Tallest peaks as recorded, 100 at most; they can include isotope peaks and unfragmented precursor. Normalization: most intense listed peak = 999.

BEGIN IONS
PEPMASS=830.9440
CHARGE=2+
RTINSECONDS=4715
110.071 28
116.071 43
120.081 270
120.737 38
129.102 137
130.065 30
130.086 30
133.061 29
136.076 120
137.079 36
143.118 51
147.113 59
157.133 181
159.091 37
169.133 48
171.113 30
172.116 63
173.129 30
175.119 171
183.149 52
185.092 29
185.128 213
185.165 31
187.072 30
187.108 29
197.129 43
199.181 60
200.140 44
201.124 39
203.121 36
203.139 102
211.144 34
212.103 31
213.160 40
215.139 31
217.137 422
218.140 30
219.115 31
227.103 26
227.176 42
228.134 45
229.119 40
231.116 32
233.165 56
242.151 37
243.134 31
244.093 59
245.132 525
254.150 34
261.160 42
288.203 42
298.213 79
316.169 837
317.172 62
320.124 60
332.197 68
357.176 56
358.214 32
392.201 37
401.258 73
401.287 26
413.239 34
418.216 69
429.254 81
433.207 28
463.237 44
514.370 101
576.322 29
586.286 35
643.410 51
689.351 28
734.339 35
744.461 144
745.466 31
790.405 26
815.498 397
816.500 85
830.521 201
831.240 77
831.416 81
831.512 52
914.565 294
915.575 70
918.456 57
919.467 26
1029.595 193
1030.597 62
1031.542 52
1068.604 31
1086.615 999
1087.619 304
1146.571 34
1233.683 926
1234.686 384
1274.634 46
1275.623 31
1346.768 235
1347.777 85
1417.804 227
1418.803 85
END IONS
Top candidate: ALLDFETQIDQLALA
Certainty: probable, 90%
PTMs: none | Molecular formula: C75H121N17O25 | Calculated mass: 1659.8720 Da | Error: +0.9 ppm | Observed mass: 1659.873 Da | Termini: one end was not made by the enzyme | Order not shown by the fragments: A1-L2, F5-E6, L12-A13, L14-A15
Marked peaks: Imm-F at 120.081 | b2+ at 185.128 | a2+ at 157.133 | y2+ at 203.139 | b3+ at 298.213 | b8+ at 918.456 | b9+ at 1031.542 | b11+ at 1274.634 | b10+ at 1146.571 | b4+ at 413.239 | b6+ at 689.351 | b7+ at 790.405 | b8+ isotope at 919.467

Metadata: The digest was prepared with trypsin. Fragmentation: HCD; instrument: Orbitrap Exploris 480.